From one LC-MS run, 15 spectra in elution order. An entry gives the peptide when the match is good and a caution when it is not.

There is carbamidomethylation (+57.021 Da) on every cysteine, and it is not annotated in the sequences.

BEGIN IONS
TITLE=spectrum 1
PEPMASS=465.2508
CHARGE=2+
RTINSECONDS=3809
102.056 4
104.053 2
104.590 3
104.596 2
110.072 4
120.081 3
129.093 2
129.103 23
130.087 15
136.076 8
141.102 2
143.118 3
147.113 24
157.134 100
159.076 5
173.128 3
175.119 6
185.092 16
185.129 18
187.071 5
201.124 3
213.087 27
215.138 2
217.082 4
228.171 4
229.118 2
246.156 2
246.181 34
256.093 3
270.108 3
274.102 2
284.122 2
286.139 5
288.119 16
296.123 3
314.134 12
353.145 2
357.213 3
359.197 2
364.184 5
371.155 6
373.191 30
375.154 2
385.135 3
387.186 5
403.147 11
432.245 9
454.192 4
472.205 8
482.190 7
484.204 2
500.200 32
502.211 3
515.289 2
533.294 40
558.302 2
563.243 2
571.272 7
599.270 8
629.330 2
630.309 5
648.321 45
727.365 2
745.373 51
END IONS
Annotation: [(102.056, "E immonium"), (129.103, "y1-H2O"), (130.087, "y1-NH3"), (147.113, "y1"), (157.134, "a2"), (159.076, "int. TG"), (185.092, "int. PD-CO"), (185.129, "b2"), (187.071, "int. GE"), (201.124, "int. EV-CO"), (213.087, "int. PD"), (217.082, "int. DT"), (228.171, "y2-H2O"), (229.118, "int. EV"), (246.181, "y2"), (256.093, "int. DTG-H2O"), (270.108, "int. TGE-H2O"), (274.102, "int. DTG"), (286.139, "int. GEV"), (288.119, "int. TGE"), (296.123, "int. PDT-H2O"), (314.134, "int. PDT"), (357.213, "y3-H2O"), (364.184, "y7-H2O^2"), (371.155, "int. PDTG"), (373.191, "y7^2"), (387.186, "int. TGEV"), (403.147, "int. DTGE"), (432.245, "y4"), (500.200, "int. PDTGE"), (533.294, "y5"), (599.270, "int. PDTGEV"), (630.309, "y6-H2O"), (648.321, "y6"), (727.365, "y7-H2O"), (745.373, "y7")]
First choice: ALPDTGEVK
Match probability: 0.99
Share of listed intensity explained: 87% | Taxon: Bordetella bronchiseptica

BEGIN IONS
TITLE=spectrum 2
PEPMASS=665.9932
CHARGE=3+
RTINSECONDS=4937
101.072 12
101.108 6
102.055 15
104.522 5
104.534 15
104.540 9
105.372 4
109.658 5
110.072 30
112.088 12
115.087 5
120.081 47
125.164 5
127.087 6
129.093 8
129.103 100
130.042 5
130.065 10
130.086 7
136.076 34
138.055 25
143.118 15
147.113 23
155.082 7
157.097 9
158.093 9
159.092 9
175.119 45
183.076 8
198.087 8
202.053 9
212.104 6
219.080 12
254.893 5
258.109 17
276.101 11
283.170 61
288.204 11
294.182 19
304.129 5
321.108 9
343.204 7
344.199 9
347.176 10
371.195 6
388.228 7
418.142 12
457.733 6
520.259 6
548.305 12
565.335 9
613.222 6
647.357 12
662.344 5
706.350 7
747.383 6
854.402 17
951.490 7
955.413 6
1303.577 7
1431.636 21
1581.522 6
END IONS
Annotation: [(102.055, "a1"), (110.072, "H immonium"), (112.088, "R-NH3 immonium"), (136.076, "Y immonium"), (158.093, "y1-NH3"), (175.119, "y1"), (283.170, "y4^2"), (457.733, "y7^2"), (548.305, "y4-NH3"), (565.335, "y4"), (662.344, "y5-H2O"), (706.350, "y12^2"), (854.402, "b8"), (1431.636, "b13")]
First choice: EEGLRPGDVEAYDPHRR
Match probability: 0.90
Share of listed intensity explained: 33% | Taxon: Bordetella bronchiseptica

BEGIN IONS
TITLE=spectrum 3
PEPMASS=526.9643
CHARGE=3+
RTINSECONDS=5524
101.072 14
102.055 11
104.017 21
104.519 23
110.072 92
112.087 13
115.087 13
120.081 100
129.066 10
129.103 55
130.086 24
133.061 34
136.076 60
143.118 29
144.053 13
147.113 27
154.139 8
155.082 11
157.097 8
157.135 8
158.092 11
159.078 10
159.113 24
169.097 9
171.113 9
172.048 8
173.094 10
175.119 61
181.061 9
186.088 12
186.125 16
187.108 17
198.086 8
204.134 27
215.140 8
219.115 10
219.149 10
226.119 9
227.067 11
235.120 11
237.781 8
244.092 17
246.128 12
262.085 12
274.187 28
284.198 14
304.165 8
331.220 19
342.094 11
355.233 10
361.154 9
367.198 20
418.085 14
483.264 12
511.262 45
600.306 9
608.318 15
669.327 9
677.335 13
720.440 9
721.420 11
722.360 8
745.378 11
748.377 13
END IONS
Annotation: [(102.055, "E immonium"), (110.072, "H immonium"), (112.087, "R-NH3 immonium"), (129.103, "y1-H2O"), (130.086, "y1-NH3"), (136.076, "Y immonium"), (147.113, "y1"), (186.125, "y2-H2O"), (187.108, "y2-NH3"), (204.134, "y2"), (226.119, "int. PGA"), (284.198, "int. LAV"), (355.233, "int. AVIA"), (367.198, "y3"), (511.262, "b5"), (608.318, "b6"), (721.420, "y7"), (745.378, "b7")]
First choice: RPGAEPHLAVIAYGK
Match probability: 0.99
Share of listed intensity explained: 40% | Taxon: Bordetella bronchiseptica

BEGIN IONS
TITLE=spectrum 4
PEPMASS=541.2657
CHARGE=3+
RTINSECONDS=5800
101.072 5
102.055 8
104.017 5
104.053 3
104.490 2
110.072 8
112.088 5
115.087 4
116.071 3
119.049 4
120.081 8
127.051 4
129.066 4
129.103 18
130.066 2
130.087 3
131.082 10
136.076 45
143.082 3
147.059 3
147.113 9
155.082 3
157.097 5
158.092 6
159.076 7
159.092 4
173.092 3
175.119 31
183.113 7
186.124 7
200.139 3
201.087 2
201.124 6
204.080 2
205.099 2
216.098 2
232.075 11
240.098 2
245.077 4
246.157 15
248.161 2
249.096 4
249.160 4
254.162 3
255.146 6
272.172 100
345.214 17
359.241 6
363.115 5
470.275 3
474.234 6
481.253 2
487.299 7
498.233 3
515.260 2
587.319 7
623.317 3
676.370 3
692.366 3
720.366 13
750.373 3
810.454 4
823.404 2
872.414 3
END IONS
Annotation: [(101.072, "Q immonium"), (102.055, "E immonium"), (112.088, "R-NH3 immonium"), (136.076, "Y immonium"), (158.092, "y1-NH3"), (175.119, "y1"), (183.113, "int. LS-H2O"), (186.124, "b2"), (201.124, "int. LS"), (216.098, "int. QS"), (245.077, "int. DE"), (254.162, "y2-H2O"), (255.146, "y2-NH3"), (272.172, "y2"), (474.234, "y4"), (498.233, "b5-NH3"), (515.260, "b5"), (587.319, "y5"), (750.373, "y6"), (872.414, "b8")]
First choice: GKQSNIDEYLSDPR
Match probability: 0.99
Share of listed intensity explained: 52% | Taxon: Bordetella bronchiseptica

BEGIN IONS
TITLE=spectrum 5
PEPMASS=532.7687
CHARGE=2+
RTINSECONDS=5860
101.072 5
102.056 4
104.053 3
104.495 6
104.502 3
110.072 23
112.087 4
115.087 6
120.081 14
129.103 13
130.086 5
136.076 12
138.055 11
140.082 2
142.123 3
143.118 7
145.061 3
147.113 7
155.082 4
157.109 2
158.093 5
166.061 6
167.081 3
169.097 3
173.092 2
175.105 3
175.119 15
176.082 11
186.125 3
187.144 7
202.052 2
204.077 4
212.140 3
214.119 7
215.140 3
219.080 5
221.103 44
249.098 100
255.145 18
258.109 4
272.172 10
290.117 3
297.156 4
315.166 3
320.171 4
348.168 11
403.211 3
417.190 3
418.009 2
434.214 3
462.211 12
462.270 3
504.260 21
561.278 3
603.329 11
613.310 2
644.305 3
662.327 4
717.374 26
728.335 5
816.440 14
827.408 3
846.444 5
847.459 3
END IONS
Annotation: [(101.072, "Q immonium"), (104.053, "M immonium"), (110.072, "H immonium"), (112.087, "R-NH3 immonium"), (157.109, "y1-H2O"), (158.093, "y1-NH3"), (175.119, "y1"), (186.125, "int. VN-CO"), (214.119, "int. VN"), (221.103, "a2"), (249.098, "b2"), (255.145, "y2-NH3"), (272.172, "y2"), (297.156, "int. NVT-H2O"), (315.166, "int. NVT"), (320.171, "a3"), (348.168, "b3"), (403.211, "y3"), (434.214, "a4"), (462.211, "b4"), (504.260, "y4"), (561.278, "b5"), (603.329, "y5"), (662.327, "b6"), (717.374, "y6"), (816.440, "y7")]
First choice: (-17.03)-QHVNVTMPR
Match probability: 0.99
Share of listed intensity explained: 66% | Taxon: Bordetella bronchiseptica

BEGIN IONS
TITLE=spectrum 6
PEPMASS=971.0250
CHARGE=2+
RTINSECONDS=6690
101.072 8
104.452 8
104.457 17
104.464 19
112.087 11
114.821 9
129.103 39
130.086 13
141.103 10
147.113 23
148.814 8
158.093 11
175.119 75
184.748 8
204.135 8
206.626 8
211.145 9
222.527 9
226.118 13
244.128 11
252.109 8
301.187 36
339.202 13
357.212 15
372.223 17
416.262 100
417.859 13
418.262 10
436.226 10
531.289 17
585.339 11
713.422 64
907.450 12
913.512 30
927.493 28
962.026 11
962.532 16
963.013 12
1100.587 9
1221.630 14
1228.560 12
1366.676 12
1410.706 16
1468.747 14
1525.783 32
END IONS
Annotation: [(112.087, "R-NH3 immonium"), (158.093, "y1-NH3"), (175.119, "y1"), (226.118, "b2-H2O"), (244.128, "b2"), (339.202, "b3-H2O"), (357.212, "b3"), (416.262, "y4"), (531.289, "y5"), (913.512, "y17^2"), (927.493, "y9"), (962.026, "precursor-H2O^2"), (962.532, "precursor-H2O^2+i"), (1468.747, "y14-NH3"), (1525.783, "b14")]
First choice: DKLVSSEVRPAVEDAVAR
Match probability: 0.90
Share of listed intensity explained: 47% | Taxon: Bordetella bronchiseptica

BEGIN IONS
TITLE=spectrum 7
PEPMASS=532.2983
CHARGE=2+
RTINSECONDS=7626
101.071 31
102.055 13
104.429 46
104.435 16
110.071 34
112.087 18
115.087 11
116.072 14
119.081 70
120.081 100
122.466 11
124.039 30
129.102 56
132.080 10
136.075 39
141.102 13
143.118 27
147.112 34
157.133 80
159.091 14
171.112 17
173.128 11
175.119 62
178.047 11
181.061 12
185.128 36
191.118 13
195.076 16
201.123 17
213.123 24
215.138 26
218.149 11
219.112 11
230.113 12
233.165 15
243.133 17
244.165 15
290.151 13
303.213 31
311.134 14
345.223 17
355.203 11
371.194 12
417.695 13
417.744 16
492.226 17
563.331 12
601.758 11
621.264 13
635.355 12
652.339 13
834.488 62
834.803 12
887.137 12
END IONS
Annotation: [(101.071, "Q immonium"), (112.087, "R-NH3 immonium"), (120.081, "F immonium"), (175.119, "y1"), (230.113, "b2"), (417.744, "y7^2"), (563.331, "y4"), (834.488, "y7")]
First choice: TQGTLQLFR
Match probability: 0.80

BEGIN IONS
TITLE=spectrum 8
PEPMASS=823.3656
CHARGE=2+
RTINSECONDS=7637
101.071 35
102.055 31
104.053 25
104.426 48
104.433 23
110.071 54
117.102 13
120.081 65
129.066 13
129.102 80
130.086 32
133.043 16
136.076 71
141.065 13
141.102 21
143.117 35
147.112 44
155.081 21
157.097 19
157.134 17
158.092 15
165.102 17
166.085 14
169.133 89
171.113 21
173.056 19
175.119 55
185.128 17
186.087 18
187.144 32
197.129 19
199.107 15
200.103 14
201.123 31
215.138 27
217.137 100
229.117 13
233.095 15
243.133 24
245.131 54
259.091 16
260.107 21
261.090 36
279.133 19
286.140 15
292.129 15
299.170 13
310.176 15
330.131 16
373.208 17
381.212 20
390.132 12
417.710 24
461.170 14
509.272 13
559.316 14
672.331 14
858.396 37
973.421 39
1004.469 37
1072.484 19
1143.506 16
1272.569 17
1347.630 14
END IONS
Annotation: [(101.071, "Q immonium"), (102.055, "E immonium"), (104.053, "M immonium"), (129.102, "y1-H2O"), (130.086, "y1-NH3"), (136.076, "Y immonium"), (147.112, "y1"), (217.137, "a2"), (245.131, "b2"), (286.140, "int. AVD"), (310.176, "y2"), (330.131, "int. EEA"), (381.212, "y3"), (390.132, "int. MEE"), (461.170, "int. MEEA"), (509.272, "y4"), (672.331, "y5"), (858.396, "y7"), (973.421, "y8"), (1072.484, "y9"), (1272.569, "y11")]
First choice: IMEEAVDGEYQAYK
Match probability: 0.90
Share of listed intensity explained: 40% | Taxon: Bordetella bronchiseptica

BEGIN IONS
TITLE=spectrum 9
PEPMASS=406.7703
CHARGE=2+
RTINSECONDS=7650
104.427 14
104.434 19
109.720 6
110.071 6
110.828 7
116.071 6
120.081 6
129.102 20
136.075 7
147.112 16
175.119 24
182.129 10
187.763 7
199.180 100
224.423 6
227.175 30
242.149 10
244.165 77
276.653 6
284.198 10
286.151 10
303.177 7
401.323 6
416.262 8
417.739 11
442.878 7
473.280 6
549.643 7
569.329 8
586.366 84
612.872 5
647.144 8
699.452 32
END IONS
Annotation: [(175.119, "y1"), (199.180, "a2"), (227.175, "b2"), (242.149, "int. LQ"), (284.198, "b3"), (286.151, "y2-NH3"), (303.177, "y2"), (416.262, "y3"), (586.366, "y5"), (699.452, "y6")]
First choice: ILGILQR
Match probability: 0.99
Share of listed intensity explained: 54% | Taxon: Bordetella bronchiseptica

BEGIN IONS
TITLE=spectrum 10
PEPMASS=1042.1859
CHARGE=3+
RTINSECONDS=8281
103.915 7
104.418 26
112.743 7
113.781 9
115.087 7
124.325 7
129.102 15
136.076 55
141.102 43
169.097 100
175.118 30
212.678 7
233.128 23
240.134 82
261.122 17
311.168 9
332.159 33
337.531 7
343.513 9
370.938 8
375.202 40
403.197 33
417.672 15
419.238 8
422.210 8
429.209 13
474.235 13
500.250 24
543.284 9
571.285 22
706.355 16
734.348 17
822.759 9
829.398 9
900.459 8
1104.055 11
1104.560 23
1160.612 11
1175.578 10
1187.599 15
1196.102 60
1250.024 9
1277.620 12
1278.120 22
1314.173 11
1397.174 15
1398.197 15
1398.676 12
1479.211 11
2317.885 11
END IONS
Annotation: [(136.076, "Y immonium"), (141.102, "a2"), (169.097, "b2"), (175.118, "y1"), (233.128, "int. PY-CO"), (240.134, "int. PAA"), (261.122, "int. PY"), (332.159, "b3"), (403.197, "int. YPAA"), (419.238, "y3"), (429.209, "b4"), (500.250, "b5"), (571.285, "b6"), (706.355, "a7"), (734.348, "b7"), (1104.055, "y20^2"), (1104.560, "y20^2+i"), (1196.102, "y22^2"), (1277.620, "y23^2"), (1278.120, "y23^2+i")]
First choice: APYPAAYPSPGQSPYQGSPARPHTQVPFR
Match probability: 0.90
Share of listed intensity explained: 65% | Taxon: Bordetella bronchiseptica

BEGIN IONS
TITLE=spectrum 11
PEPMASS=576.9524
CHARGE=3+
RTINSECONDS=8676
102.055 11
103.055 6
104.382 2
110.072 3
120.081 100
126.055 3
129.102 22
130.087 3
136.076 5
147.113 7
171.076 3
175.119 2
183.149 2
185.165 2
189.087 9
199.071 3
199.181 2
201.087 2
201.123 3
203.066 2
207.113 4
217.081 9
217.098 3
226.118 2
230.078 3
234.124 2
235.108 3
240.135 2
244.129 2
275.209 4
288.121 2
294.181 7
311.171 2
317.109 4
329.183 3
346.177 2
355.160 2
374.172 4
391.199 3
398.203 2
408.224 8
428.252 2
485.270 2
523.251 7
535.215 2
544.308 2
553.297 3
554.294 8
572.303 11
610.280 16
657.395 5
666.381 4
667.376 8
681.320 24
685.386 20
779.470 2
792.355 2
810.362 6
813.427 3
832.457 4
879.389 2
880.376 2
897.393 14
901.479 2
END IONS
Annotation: [(102.055, "E immonium"), (120.081, "F immonium"), (129.102, "y1-H2O"), (130.087, "y1-NH3"), (147.113, "y1"), (189.087, "int. SE-CO"), (199.071, "int. SE-H2O"), (201.087, "int. AE"), (201.123, "int. SL"), (203.066, "int. SD"), (207.113, "int. FS-CO"), (217.081, "int. SE"), (217.098, "int. FS-H2O"), (226.118, "int. VGS-H2O"), (230.078, "int. DN"), (235.108, "int. FS"), (244.129, "int. VGS"), (288.121, "int. SEA"), (294.181, "y2"), (311.171, "b3-H2O"), (317.109, "int. SDN"), (329.183, "b3"), (391.199, "y3-NH3"), (408.224, "y3"), (428.252, "b4"), (485.270, "b5"), (523.251, "y4"), (544.308, "a6"), (554.294, "b6-H2O"), (572.303, "b6"), (610.280, "y5"), (657.395, "a7"), (667.376, "b7-H2O"), (681.320, "y6"), (685.386, "b7"), (792.355, "y7-H2O"), (810.362, "y7"), (832.457, "b8"), (879.389, "y8-H2O"), (897.393, "y8"), (901.479, "b9-H2O")]
First choice: KAEVGSLFSEASDNFK
Match probability: 0.99
Share of listed intensity explained: 85% | Taxon: Bordetella bronchiseptica

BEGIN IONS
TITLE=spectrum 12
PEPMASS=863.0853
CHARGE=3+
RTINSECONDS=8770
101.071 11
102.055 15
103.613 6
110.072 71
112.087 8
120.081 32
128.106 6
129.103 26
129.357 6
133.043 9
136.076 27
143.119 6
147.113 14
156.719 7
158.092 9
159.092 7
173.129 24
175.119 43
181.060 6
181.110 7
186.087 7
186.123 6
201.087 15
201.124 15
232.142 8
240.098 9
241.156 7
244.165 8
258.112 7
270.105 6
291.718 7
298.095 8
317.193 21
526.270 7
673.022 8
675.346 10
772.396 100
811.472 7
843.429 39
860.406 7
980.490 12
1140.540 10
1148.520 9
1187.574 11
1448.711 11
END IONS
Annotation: [(101.071, "Q immonium"), (102.055, "a1"), (110.072, "H immonium"), (112.087, "R-NH3 immonium"), (120.081, "F immonium"), (133.043, "C(cam) immonium"), (158.092, "y1-NH3"), (175.119, "y1"), (240.098, "b2-H2O"), (258.112, "b2"), (270.105, "int. CH-CO"), (298.095, "int. CH"), (317.193, "y3"), (675.346, "y7"), (772.396, "y8"), (843.429, "y9"), (980.490, "y10"), (1140.540, "y11"), (1187.574, "b10")]
First choice: EQTTRPFNVNLFCHAPATADAAR
Match probability: 0.90
Share of listed intensity explained: 62% | Taxon: Bordetella bronchiseptica

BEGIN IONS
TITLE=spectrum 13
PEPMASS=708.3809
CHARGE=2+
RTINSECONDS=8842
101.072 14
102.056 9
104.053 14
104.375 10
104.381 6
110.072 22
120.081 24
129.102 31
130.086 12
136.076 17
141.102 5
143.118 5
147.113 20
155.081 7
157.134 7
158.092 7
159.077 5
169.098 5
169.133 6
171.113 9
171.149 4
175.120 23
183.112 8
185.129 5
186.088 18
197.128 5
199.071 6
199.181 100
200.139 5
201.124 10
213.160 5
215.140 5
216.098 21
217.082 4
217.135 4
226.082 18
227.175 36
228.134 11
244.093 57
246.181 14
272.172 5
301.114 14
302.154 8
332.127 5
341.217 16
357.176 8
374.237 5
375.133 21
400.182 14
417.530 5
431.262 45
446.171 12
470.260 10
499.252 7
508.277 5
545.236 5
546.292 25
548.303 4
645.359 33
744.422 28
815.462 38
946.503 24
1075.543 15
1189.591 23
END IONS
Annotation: [(101.072, "Q immonium"), (102.056, "E immonium"), (104.053, "M immonium"), (129.102, "y1-H2O"), (130.086, "y1-NH3"), (143.118, "int. AV-CO"), (147.113, "y1"), (158.092, "int. GQ-CO"), (171.113, "int. AV"), (186.088, "int. GQ"), (199.181, "a2"), (200.139, "int. IN-CO"), (216.098, "int. NE-CO"), (226.082, "int. NE-H2O"), (227.175, "b2"), (228.134, "int. IN"), (244.093, "int. NE"), (246.181, "y2"), (301.114, "int. DGQ"), (302.154, "int. MAV"), (332.127, "int. EMA"), (341.217, "b3"), (357.176, "int. INE"), (374.237, "y3"), (375.133, "int. NEM"), (400.182, "int. VDGQ"), (431.262, "y4"), (446.171, "int. NEMA"), (470.260, "b4"), (546.292, "y5"), (645.359, "y6"), (744.422, "y7"), (815.462, "y8"), (946.503, "y9"), (1075.543, "y10"), (1189.591, "y11")]
First choice: LINEMAVVDGQVK
Match probability: 0.99
Share of listed intensity explained: 77% | Taxon: Bordetella bronchiseptica

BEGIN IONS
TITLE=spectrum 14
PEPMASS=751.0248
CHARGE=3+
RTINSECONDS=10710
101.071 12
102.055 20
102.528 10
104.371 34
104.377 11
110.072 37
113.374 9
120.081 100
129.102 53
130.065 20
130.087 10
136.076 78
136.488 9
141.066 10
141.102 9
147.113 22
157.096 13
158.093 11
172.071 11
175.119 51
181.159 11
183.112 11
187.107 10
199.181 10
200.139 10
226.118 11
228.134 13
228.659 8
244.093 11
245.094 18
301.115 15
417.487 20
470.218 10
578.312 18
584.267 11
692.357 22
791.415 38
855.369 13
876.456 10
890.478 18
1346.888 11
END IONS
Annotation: [(101.071, "Q immonium"), (102.055, "E immonium"), (120.081, "F immonium"), (136.076, "Y immonium"), (158.093, "y1-NH3"), (172.071, "b2"), (175.119, "y1"), (301.115, "b3"), (578.312, "y5"), (692.357, "y6"), (791.415, "y7"), (890.478, "y8")]
First choice: NGEFM(+15.99)VDKNFYVVNAQGFR
Match probability: 0.90
Share of listed intensity explained: 48% | Taxon: Bordetella bronchiseptica

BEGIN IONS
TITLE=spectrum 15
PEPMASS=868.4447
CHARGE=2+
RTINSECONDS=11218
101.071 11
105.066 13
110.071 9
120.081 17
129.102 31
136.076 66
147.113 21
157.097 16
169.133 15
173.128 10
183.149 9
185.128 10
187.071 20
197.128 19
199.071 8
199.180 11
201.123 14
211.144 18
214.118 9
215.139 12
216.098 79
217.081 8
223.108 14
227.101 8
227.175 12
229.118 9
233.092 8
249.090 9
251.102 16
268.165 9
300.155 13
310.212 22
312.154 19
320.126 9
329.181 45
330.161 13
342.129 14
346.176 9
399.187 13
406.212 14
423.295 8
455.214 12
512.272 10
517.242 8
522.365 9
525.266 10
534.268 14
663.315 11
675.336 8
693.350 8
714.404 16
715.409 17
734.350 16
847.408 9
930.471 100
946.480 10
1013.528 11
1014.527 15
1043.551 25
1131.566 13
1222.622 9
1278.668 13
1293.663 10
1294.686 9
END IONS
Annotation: [(101.071, "Q immonium"), (129.102, "y1-H2O"), (136.076, "Y immonium"), (147.113, "y1"), (223.108, "a2"), (233.092, "b2-H2O"), (251.102, "b2"), (268.165, "int. PVA"), (300.155, "int. VAE"), (310.212, "int. LPV"), (346.176, "b3-H2O"), (406.212, "y3"), (423.295, "int. LLPV"), (517.242, "y4-NH3"), (525.266, "int. PVAEQ"), (534.268, "y4"), (663.315, "y5"), (675.336, "b6-H2O"), (693.350, "b6"), (734.350, "y6"), (930.471, "y8"), (1043.551, "y9")]
First choice: YSLDTLLPVAEQCVK
Match probability: 0.90
Share of listed intensity explained: 42% | Taxon: Bordetella bronchiseptica

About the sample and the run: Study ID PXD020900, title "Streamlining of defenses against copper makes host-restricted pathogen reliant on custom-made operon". The sample under study is from Bordetella bronchiseptica. The sample: material: cells; medium: Stainer-Scholte medium. Protease used: trypsin. Tandem mass spectra were obtained on Q Exactive.